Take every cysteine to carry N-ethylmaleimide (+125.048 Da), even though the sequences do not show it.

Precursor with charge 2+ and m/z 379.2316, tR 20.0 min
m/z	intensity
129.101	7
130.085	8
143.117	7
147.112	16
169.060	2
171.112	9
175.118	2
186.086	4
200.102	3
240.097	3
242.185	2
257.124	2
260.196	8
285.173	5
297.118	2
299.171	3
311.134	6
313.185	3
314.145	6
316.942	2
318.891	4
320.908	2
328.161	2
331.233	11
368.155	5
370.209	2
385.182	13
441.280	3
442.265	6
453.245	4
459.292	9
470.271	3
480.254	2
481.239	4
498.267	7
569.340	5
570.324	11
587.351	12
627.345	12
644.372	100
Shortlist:
1. LGQQALK, firm
Calculated monoisotopic mass: 756.4494 Da
Error: -1.0 ppm
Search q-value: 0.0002
Identified fragments: 129.101: y1-H2O, 130.085: y1-NH3, 143.117: a2, 147.112: y1, 171.112: b2, 186.086: internal GQ, 200.102: internal QA, 242.185: y2-H2O, 257.124: internal QQ, 260.196: y2, 299.171: b3, 313.185: internal QAL, 314.145: internal GQQ, 328.161: internal QQA, 331.233: y3, 385.182: internal GQQA, 441.280: y4-H2O, 442.265: y4-NH3, 459.292: y4, 470.271: a5, 480.254: b5-H2O, 481.239: b5-NH3, 498.267: b5, 570.324: y5-NH3, 587.351: y5, 627.345: y6-NH3, 644.372: y6

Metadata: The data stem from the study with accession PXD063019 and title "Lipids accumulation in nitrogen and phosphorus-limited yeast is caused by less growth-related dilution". Species in the dataset: Yarrowia lipolytica and Rhodotorula toruloides. Proteolytic enzyme: trypsin. Fragmentation: HCD.